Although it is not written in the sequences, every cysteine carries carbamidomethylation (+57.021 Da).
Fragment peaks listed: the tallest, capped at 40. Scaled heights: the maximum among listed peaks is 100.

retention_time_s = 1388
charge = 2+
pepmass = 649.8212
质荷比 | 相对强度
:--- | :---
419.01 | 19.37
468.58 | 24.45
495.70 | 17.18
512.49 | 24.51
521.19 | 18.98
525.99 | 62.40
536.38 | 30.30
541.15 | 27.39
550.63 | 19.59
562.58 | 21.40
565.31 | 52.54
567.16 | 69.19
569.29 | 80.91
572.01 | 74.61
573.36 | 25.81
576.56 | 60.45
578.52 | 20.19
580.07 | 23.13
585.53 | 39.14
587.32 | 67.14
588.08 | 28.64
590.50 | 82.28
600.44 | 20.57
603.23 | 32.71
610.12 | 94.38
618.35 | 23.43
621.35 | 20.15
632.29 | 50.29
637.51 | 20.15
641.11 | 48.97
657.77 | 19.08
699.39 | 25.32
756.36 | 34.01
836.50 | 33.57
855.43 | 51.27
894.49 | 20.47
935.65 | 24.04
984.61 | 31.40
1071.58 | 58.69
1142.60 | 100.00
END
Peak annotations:
m/z 600.44: y5+
m/z 756.36: y6+ +R
m/z 855.43: y7+ +V
m/z 984.61: y8+ +E
m/z 1071.58: y9+ +S
m/z 536.38: y9++
m/z 1142.60: y10+ +A
m/z 572.01: y10++
m/z 621.35: y11++ +V
m/z 699.39: b7+
m/z 836.50: b8+ +H
m/z 935.65: b9+ +V
m/z 525.99: b10++ +D
m/z 590.50: b11++ +E
m/z 641.11: precursor-H2O++
Putative peptide: GVASEVRHVDET
How sure: 0.99
Elemental formula: C53H87N17O21
Theoretical neutral mass: 1297.6262 Da
Intensity explained: 44%
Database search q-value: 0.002
Order not shown by the fragments: none

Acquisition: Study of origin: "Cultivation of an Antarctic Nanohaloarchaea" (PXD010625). The proteins underwent trypsin digestion. Mass spectrometer: Orbitrap Fusion Lumos. Expect fragment mass errors of up to 0.5 m/z.